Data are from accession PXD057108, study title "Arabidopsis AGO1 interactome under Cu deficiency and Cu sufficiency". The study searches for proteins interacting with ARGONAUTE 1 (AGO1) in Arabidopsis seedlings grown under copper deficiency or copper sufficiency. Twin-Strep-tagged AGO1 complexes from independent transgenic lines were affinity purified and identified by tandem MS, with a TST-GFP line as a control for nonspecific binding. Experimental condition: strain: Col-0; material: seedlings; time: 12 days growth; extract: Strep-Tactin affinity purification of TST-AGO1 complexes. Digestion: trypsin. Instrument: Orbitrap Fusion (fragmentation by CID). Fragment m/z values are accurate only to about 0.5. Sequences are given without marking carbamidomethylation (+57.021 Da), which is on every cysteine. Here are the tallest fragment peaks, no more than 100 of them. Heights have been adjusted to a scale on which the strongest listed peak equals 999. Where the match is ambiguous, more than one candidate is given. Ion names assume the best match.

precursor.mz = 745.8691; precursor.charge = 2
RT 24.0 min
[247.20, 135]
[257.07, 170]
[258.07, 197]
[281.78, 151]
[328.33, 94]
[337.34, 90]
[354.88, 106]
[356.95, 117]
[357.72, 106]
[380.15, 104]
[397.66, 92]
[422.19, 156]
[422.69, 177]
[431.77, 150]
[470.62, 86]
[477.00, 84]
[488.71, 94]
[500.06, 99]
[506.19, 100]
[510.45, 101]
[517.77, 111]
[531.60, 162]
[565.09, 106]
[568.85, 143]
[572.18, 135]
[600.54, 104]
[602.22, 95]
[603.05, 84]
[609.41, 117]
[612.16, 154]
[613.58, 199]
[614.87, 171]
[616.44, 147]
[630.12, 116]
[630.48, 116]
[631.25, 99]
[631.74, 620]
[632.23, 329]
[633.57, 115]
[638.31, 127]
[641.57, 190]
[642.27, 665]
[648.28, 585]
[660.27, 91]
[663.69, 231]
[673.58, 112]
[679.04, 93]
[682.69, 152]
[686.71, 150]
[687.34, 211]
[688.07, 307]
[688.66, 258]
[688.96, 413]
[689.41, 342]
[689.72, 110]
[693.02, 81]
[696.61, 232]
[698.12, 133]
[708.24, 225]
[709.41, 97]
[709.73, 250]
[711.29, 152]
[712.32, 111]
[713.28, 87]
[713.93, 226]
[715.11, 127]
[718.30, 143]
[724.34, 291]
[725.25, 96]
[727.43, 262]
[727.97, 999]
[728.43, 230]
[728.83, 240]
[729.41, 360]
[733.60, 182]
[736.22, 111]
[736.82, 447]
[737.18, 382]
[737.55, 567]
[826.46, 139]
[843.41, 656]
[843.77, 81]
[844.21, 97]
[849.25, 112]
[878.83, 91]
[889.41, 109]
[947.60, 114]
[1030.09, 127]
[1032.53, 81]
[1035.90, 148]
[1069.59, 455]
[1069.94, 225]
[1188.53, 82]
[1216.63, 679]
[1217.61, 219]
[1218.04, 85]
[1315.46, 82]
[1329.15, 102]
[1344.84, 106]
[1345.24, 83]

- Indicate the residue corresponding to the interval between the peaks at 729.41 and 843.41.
  Measured gap 114.00 versus residue mass 114.04: a match to asparagine (N).

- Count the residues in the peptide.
  13 amino acid residues.

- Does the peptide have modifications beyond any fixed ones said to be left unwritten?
  No modification to report.

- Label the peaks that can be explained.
  m/z 422.19: y3 +FQK
m/z 648.28: y5 +PE
m/z 849.25: y7 +SN
m/z 689.41: y12^2
m/z 642.27: b6
m/z 729.41: b7 +S
m/z 843.41: b8 +N
m/z 1069.59: b10 +PE
m/z 1216.63: b11 +F
m/z 1344.84: b12 +Q
m/z 711.29: b7-H2O
m/z 826.46: b8-NH3
m/z 736.82: precursor-H2O^2
m/z 1217.61: b11 isotope

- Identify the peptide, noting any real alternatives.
  IRGEADSNPEFQK
Match confidence: 0.99